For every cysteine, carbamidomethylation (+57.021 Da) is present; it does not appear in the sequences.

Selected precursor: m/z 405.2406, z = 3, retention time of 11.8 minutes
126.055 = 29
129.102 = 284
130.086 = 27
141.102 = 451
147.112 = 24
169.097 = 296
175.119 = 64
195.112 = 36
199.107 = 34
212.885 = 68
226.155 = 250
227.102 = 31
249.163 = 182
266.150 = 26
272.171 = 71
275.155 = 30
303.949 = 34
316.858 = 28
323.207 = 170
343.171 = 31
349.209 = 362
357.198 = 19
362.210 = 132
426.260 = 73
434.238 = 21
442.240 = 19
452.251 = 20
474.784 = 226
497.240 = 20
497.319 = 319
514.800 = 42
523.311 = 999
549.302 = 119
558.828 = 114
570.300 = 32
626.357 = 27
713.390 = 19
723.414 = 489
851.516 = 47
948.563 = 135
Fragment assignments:
y1	175.12
y2	272.17
y4	497.32
y4^2+	249.16
y5	626.36
y6	723.41
y6^2+	362.21
y7	851.52
y7^2+	426.26
y8	948.56
y8^2+	474.78
y8^3+	316.86
y9^2+	523.31
y9^3+	349.21
y10^2+	558.83
b2	169.10
b3	266.15
y9-17^2+	514.80
a2	141.10
PP internal	195.11
PE-28 internal	199.11
PK internal	226.16
PE internal	227.10
PPK internal	323.21
PKPE internal	452.25
PPKPE internal	549.30
Candidates:
#1 PAPPKPEPKPR, low, 55%
#2 PAPPKPEPRPK, low, 45%
Measured neutral mass: 1212.700 Da

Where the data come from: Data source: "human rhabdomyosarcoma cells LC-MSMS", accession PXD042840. The sample was prepared from Homo sapiens. The sample: run type: blank. Protease: trypsin. Instrument = Q Exactive HF; fragmentation = HCD.